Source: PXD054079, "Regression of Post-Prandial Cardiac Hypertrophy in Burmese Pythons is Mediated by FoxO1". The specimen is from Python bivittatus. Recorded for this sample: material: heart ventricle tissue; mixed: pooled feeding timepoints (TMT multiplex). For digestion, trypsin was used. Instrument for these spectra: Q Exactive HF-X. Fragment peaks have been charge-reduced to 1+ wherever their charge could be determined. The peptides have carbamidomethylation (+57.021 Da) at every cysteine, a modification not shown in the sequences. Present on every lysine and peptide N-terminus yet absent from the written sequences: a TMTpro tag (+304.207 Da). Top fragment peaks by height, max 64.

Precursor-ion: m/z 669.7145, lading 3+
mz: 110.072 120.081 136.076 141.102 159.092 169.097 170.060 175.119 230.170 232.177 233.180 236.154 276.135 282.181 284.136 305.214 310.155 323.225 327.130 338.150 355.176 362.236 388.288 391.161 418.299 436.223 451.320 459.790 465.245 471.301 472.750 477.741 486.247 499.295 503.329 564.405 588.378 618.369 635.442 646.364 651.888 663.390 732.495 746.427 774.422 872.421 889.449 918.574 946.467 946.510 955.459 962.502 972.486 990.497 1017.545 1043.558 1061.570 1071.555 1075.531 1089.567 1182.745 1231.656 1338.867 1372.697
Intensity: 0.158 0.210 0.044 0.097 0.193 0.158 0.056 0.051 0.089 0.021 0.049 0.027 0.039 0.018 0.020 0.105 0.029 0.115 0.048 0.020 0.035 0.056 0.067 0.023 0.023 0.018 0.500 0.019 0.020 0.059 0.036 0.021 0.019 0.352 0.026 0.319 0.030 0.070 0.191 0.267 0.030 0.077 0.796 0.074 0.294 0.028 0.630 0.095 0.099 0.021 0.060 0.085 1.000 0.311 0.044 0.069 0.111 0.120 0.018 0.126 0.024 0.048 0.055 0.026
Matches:
* GHFQDTVWPAIK, probability 99%
Chemical formula: C82[13C]14H145N19[15N]4O23; Error: -0.9 ppm; Protein: Glucosidase 2 subunit beta (PRKCSH, A0A9F2MX64); Residues: 269-280; Precursor neutral mass: 2006.122 Da; Stretches of unproven order: none
Ions assigned: 110.072 is H immonium, 120.081 is F immonium, 141.102 is internal PA-CO, 159.092 is W immonium, 169.097 is internal PA, 276.135 is internal FQ, 282.181 is internal PAI, 305.214 is tag ion, 355.176 is internal WPA, 362.236 is b(1), 391.161 is internal FQD, 436.223 is b(5)-H2O²⁺, 451.320 is y(1), 459.790 is y(5)²⁺, 471.301 is a(2), 499.295 is b(2), 564.405 is y(2), 618.369 is a(3), 635.442 is y(3), 646.364 is b(3), 732.495 is y(4), 746.427 is a(4), 774.422 is b(4), 872.421 is b(5)-NH3, 889.449 is b(5), 918.574 is y(5), 962.502 is a(6), 972.486 is b(6)-H2O, 990.497 is b(6), 1061.570 is a(7), 1071.555 is b(7)-H2O, 1089.567 is b(7), 1372.697 is b(9)